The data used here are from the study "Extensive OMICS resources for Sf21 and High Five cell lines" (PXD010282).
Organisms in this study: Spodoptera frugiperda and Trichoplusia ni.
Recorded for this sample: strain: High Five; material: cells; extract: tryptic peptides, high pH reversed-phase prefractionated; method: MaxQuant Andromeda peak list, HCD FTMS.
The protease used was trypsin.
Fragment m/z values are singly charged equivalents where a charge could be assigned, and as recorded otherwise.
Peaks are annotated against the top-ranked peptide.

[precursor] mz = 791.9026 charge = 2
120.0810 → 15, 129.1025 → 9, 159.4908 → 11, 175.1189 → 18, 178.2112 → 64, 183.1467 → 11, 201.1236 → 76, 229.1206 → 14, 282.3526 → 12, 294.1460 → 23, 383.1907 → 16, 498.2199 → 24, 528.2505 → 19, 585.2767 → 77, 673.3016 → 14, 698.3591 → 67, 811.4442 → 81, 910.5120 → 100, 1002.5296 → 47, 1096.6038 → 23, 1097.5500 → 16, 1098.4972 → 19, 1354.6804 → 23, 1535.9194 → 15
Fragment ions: 175.1189 (y1 +R); 528.2505 (y4 +HSE); 585.2767 (y5 +G); 698.3591 (y6 +L); 811.4442 (y7 +I); 910.5120 (y8 +V); 1096.6038 (y9 +W); 1354.6804 (y12 +GSN); 229.1206 (b2 +DI); 673.3016 (b6); 201.1236 (a2)
Possible sequences:
1) DIGSNWVILGHSER, probability 99%
PTMs: none
Chemical formula: C69H107N21O22
Calculated mass: 1581.7900 Da
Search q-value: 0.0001
Stretches of unproven order: D1-I2, G3-N5, H11-E13